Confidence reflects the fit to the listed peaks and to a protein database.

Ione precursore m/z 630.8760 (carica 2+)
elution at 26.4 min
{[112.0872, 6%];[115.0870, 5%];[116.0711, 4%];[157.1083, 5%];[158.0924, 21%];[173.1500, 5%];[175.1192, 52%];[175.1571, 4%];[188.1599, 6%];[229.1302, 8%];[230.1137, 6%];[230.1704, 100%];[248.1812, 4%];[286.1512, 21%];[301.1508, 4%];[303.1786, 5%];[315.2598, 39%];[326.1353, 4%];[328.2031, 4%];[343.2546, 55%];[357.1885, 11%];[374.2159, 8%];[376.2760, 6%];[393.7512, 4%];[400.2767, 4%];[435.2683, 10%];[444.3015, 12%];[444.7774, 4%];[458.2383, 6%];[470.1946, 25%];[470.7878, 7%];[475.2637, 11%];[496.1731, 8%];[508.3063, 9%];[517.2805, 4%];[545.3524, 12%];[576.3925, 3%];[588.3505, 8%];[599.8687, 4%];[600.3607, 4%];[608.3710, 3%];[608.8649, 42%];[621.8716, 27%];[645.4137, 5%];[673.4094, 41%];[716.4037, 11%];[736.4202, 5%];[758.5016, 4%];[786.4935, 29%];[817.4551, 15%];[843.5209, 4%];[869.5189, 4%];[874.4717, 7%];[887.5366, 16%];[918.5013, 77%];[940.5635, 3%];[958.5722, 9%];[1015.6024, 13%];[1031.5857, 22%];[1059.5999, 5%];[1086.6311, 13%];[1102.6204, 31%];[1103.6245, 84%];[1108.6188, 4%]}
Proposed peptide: (tmt)-ITTQITAGAR (99%)
Modified residues: a TMT 6/10/11-plex tag on the N-terminus | Formula: C51[13C]4H98N15[15N]O17 | Bond coverage: 9 of 9 | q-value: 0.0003 | Neutral mass: 1259.737 Da
Annotation: 112.0872 (Imm-R-NH3), 157.1083 (y1-H2O), 158.0924 (y1-NH3), 175.1192 (y1), 229.1302 (y2-NH3), 230.1137 (internal TQ), 230.1704 (cleaved tag), 286.1512 (y3-NH3), 301.1508 (internal TAGA), 303.1786 (y3), 315.2598 (a1), 343.2546 (b1), 357.1885 (y4-NH3), 374.2159 (y4), 444.3015 (b2), 458.2383 (y5-NH3), 475.2637 (y5), 545.3524 (b3), 588.3505 (y6), 621.8716 (p-H2O++), 645.4137 (a4), 673.4094 (b4), 716.4037 (y7), 758.5016 (a5), 786.4935 (b5), 817.4551 (y8), 869.5189 (b6-H2O), 887.5366 (b6), 918.5013 (y9), 940.5635 (b7-H2O), 958.5722 (b7), 1015.6024 (b8), 1086.6311 (b9)

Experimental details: Origin (species): Mus musculus. The study compares brain proteomes of wobbler mice, a model of amyotrophic lateral sclerosis (ALS), with wild-type littermates. Samples were TMT-labelled, pooled and fractionated at high pH; each run is one fraction of the pooled mixture. Sample conditions: material: brain; tmt mix: wobbler and wild type; fraction: 12. Digestion: trypsin. Analysis was carried out on Q Exactive.